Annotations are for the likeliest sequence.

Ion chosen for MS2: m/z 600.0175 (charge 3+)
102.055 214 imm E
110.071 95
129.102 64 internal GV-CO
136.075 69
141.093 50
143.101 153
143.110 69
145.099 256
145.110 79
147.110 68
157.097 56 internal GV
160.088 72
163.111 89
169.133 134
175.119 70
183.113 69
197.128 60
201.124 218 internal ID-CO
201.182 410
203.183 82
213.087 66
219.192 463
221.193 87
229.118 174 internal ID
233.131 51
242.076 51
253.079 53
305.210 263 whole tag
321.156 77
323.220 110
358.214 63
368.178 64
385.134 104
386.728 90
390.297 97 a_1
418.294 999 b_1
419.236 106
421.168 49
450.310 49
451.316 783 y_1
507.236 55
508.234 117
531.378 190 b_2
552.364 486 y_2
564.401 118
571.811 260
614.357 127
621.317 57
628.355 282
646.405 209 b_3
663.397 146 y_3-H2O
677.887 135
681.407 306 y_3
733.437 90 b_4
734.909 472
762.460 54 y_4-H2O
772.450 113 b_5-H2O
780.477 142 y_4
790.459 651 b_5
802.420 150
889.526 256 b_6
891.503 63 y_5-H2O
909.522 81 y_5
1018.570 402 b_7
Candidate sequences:
- [iTRAQ8plex]-LIDSGVEVETK[iTRAQ8plex]: very high
PTMs: an iTRAQ 8-plex tag on the N-terminus and an iTRAQ 8-plex tag on K11
Molecular formula: C65[13C]14H136N18[15N]2O26
Error: -2.1 ppm
Matched intensity: 54%
Cleavages seen: 10 of 10
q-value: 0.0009
Neutral mass: 1797.031 Da

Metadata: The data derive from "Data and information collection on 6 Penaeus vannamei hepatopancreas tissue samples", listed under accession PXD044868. Organism(s): Penaeus vannamei. Sample details: material: hepatopancreas; treatment: white spot syndrome virus infection; time: 12 h post infection. Enzyme: trypsin. The instrument in this experiment was Q Exactive HF.